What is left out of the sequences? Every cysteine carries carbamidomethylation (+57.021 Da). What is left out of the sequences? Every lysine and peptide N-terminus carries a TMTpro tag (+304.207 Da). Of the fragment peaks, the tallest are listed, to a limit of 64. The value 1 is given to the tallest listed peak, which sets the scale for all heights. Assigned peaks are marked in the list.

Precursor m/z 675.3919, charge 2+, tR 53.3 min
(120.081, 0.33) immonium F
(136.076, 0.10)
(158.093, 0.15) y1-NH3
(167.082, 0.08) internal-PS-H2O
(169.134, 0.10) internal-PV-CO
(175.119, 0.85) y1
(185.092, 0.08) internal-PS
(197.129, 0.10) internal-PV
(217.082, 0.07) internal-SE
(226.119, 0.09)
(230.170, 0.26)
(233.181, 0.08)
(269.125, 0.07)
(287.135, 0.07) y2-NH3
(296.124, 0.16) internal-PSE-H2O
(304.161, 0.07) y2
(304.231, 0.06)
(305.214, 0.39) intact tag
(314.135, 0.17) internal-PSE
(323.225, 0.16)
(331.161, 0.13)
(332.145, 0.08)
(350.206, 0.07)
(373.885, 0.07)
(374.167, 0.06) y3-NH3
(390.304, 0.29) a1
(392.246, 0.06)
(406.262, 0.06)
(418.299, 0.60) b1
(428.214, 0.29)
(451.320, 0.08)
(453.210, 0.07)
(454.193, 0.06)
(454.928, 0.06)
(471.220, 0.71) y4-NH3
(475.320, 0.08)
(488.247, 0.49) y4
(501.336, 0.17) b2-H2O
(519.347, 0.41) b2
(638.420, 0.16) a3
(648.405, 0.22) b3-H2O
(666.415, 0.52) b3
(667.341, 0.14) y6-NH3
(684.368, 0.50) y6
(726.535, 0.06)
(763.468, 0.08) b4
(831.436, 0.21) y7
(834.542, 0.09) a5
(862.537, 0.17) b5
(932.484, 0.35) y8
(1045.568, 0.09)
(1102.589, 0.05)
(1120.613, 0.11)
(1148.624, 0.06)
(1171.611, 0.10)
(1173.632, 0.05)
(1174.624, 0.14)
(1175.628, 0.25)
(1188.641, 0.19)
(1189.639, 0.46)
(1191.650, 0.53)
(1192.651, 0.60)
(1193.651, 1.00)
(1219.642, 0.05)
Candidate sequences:
- LTFPVPSER | confident, 99%
PTMs: only the fixed ones; Chemical formula: C56[13C]7H101N13[15N]2O17; Explained intensity: 58%; Backbone bonds with an ion: 7 of 8; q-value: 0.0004; Protein match: Membrane-associated phosphatidylinositol transfer protein 1 (Pitpnm1, Q5U2N3); Position in protein: 979-987; Neutral mass: 1348.769 Da; Residues the ladder does not order: P6-S7

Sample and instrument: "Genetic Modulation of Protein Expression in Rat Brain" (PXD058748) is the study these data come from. Organism of origin: Rattus norvegicus. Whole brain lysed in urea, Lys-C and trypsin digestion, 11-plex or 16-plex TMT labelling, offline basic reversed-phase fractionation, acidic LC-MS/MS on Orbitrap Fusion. Sample details: material: whole brain. The enzyme used for digestion was trypsin. Fragmentation: HCD; instrument: Orbitrap Fusion.